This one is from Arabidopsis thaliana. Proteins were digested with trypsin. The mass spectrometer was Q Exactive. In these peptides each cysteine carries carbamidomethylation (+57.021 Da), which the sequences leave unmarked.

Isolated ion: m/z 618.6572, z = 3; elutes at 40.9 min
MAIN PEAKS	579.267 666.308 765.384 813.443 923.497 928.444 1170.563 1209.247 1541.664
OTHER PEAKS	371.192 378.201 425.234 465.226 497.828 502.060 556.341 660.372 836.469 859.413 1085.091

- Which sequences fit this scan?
  LESLLQELYVSNSSSGK
Probability correct: 99%

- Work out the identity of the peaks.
  internal LQE = 371.19, y4 = 378.20, b4-H2O = 425.23, y5 = 465.23, b5 = 556.34, y6 = 579.27, y7 = 666.31, y8 = 765.38, b7 = 813.44, y9 = 928.44, y11 = 1170.56

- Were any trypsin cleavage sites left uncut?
  None were missed.

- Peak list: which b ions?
  b5 and b7.

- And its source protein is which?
  AT3G11560 protein (At3g11560, Q8H0W4), residues 557 to 573; it is shared, with other genes numbering 4.